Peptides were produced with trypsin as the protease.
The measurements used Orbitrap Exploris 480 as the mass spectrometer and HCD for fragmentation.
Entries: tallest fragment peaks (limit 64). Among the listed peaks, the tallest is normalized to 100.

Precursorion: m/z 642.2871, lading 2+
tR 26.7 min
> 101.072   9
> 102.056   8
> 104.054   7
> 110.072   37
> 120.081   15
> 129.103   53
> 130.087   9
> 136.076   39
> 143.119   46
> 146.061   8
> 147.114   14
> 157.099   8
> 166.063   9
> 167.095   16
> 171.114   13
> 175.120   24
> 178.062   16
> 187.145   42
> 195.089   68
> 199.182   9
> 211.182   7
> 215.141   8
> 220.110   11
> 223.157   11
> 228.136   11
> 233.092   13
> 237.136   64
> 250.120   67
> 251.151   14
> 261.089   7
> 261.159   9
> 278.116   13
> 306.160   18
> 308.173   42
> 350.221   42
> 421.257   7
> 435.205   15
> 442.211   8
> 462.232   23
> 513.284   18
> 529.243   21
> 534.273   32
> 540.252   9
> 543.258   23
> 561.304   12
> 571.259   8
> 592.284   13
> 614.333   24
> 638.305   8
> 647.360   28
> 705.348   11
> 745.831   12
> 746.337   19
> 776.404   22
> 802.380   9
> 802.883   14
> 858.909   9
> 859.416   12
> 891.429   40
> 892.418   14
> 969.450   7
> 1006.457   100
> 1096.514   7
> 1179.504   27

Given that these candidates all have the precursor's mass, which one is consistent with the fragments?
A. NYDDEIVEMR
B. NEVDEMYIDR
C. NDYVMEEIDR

Answer: A, NYDDEIVEMR. Tally of matched b and y ions: 9 for A, 1 for B and 2 for C.

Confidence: very high
Fragment matches:
mz,ion
1006.457,y8
250.120,a2
891.429,y7
136.076,Imm-Y
534.273,y4
647.360,y5
175.120,y1
776.404,y6
306.160,y2
435.205,y3
278.116,b2
102.056,Imm-E
104.054,Imm-M
261.089,b2-NH3